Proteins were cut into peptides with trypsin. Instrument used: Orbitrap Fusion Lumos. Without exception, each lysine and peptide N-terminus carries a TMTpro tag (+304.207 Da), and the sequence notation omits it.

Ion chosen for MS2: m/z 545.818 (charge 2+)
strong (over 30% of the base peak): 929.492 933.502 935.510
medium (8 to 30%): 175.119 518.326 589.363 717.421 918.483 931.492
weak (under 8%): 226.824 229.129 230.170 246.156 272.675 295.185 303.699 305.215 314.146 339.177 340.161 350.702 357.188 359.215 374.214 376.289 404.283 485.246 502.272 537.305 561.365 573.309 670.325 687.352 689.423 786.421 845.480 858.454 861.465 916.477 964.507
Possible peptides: {"VNAQQAR": 0.99}
Molecular formula: C39[13C]7H80N14[15N]2O14
Theoretical neutral mass: 1089.6215 Da
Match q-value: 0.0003
Order not shown by the fragments: none
Labelled peaks: {"175.119": "y1", "246.156": "y2", "374.214": "y3", "502.272": "y4", "573.309": "y5", "687.352": "y6", "404.283": "b1", "518.326": "b2", "589.363": "b3", "717.421": "b4", "845.480": "b5", "229.129": "y2-NH3", "357.188": "y3-NH3", "485.246": "y4-NH3", "670.325": "y6-NH3", "376.289": "a1", "561.365": "a3", "689.423": "a4", "537.305": "p-NH3++", "314.146": "int NAQ", "305.215": "intact tag"}